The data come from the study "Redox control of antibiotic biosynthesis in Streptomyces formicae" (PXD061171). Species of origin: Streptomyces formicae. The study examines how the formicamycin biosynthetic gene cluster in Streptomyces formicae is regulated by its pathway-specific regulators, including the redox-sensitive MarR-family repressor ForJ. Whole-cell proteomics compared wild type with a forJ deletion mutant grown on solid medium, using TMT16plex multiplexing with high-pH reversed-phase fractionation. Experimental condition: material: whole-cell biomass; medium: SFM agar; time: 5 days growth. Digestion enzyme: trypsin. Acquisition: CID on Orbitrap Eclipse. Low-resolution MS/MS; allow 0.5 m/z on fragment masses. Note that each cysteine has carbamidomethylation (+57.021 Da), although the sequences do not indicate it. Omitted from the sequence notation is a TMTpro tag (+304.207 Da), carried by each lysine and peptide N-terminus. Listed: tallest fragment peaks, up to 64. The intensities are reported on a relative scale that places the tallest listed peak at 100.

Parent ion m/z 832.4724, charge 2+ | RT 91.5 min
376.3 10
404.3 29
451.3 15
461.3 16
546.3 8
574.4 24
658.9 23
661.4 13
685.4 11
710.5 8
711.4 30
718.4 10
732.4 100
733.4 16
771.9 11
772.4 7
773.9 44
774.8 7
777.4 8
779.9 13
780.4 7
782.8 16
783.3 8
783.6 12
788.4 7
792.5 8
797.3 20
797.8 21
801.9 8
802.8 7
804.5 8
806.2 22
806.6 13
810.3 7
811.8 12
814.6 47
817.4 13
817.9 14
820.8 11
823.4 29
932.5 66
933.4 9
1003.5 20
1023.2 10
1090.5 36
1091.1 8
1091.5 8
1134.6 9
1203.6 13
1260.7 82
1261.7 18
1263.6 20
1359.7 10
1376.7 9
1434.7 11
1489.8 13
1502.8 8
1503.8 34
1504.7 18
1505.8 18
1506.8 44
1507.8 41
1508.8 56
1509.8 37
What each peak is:
732.4  y6
1003.5  y9 +GVD
1090.5  y10 +S
1203.6  y11 +I
1260.7  y12 +G
404.3  b1 +V
461.3  b2 +G
574.4  b3 +I
718.4  b5 +SG
817.4  b6 +V
932.5  b7 +D
1134.6  b9 +AM
1263.6  b10 +E
1376.7  b11 +L
1489.8  b12 +L
376.3  a1
546.3  a3
661.4  y5 or b4
823.4  prec-18(2+)
733.4  y6 M+1
933.4  b7 M+1
1261.7  y12 M+1
Putative IDs:
- VGISGVDAMELLR: 0.99
Molecular formula: C66[13C]7H127N17[15N]2O22S; Theoretical neutral mass: 1662.9299 Da; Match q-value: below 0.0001; Protein match: Inosine-5'-monophosphate dehydrogenase (guaB, A0A291QED6); Position in protein: 171-183; Protein's organism: Streptomyces formicae